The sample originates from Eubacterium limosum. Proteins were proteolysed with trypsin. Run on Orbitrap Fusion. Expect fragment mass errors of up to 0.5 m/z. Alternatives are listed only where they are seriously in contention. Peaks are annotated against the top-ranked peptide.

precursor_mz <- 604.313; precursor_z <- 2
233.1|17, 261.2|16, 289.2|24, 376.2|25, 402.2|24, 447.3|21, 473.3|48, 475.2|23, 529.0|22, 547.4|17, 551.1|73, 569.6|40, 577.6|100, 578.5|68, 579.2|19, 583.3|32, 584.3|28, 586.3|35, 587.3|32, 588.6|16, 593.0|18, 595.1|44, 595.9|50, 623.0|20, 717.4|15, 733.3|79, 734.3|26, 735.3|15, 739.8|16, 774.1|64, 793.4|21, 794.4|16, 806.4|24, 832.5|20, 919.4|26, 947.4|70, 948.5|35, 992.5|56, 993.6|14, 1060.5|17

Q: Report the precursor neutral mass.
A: Evaluating 2 × (m/z − 1.00728) gives 1206.611 Da.

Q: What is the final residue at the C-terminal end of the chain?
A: Arginine (R).

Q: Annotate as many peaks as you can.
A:
  289.2 y2 +NR
  402.2 y3 +I
  473.3 y4 +A
  733.3 y6 +ME
  832.5 y7 +V
  947.4 y8 +D
  261.2 b2 +IF
  376.2 b3 +D
  475.2 b4 +V
  735.3 b6 +ME
  806.4 b7 +A
  919.4 b8 +I
  233.1 a2
  447.3 a4
  595.1 precursor-H2O++
  734.3 y6 isotope
  948.5 y8 isotope

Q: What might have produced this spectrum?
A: IFDVMEAINR
Match confidence: 99%

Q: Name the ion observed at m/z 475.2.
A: m/z 475.2 is identified as b4, representing the first 4 residues (IFDV), charge 1+.